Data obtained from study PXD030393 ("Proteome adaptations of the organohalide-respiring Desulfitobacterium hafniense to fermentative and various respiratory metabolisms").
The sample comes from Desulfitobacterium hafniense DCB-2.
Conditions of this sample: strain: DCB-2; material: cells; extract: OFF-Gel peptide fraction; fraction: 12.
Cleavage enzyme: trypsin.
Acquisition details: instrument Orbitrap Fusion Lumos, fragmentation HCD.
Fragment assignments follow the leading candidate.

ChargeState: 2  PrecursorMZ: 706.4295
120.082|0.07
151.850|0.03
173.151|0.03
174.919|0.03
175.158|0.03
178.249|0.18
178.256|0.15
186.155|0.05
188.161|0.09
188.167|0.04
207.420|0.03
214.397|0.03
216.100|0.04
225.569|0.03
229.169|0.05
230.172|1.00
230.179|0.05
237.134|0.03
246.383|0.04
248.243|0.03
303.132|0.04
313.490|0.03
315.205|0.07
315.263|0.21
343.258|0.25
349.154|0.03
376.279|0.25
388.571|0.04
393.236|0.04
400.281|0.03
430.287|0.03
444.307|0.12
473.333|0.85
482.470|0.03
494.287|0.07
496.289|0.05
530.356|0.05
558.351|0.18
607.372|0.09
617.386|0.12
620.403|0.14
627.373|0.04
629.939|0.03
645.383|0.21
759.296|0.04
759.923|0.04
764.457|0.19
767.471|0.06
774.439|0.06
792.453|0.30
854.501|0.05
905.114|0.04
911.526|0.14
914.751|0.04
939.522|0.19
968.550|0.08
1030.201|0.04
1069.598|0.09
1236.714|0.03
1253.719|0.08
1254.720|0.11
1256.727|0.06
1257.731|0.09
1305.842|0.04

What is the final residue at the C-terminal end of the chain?
Lysine, i.e. K.

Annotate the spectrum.
y1 +K[+229.1629] at 376.279, y2 +P at 473.333, y3 +F at 620.403, y4 +F at 767.471, y5 +S at 854.501, y6 +N at 968.550, y7 +T at 1069.598, b1 +[+229.1629]-L at 343.258, b2 +T at 444.307, b3 +N at 558.351, b4 +S at 645.383, b5 +F at 792.453, b6 +F at 939.522, b4-H2O at 627.373, b5-H2O at 774.439, a1 at 315.263, a3 at 530.356, a4 at 617.386, a5 at 764.457, a6 at 911.526, internal TN at 216.100, internal TNS at 303.132, internal NSF at 349.154, immonium F at 120.082, cleaved tag at 230.172

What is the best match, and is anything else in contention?
* [+229.1629]-LTNSFFPK[+229.1629] - near certain, 99%

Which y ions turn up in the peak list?
y1, y2, y3, y4, y5, y6 and y7.

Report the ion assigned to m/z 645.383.
The signal at m/z 645.383 is annotated b4: the first 4 residues (LTNS), charge 1+.

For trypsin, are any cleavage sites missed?
Missed cleavages: none.